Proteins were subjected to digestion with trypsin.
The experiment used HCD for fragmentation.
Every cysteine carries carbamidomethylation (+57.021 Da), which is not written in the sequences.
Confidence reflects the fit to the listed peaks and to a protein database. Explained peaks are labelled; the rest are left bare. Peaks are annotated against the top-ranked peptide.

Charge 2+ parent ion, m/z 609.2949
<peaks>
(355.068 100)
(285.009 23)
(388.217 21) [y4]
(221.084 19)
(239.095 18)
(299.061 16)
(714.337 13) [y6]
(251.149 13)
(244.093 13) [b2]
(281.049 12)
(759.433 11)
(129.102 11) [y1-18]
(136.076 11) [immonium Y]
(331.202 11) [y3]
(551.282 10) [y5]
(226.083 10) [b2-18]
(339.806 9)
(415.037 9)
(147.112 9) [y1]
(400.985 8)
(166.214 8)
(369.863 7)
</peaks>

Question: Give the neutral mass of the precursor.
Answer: From (m/z − 1.00728) × 2 we get 1216.575 Da.

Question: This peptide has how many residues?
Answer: The peptide is 10 residues long.

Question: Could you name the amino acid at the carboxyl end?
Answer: It is lysine (K).

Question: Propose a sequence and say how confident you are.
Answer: ENLFYYGPSK 0.99

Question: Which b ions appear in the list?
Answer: b2.

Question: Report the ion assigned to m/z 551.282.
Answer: m/z 551.282 represents y5, namely the last 5 residues (YGPSK), charge 1+.

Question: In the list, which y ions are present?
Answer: y1, y3, y4, y5 and y6.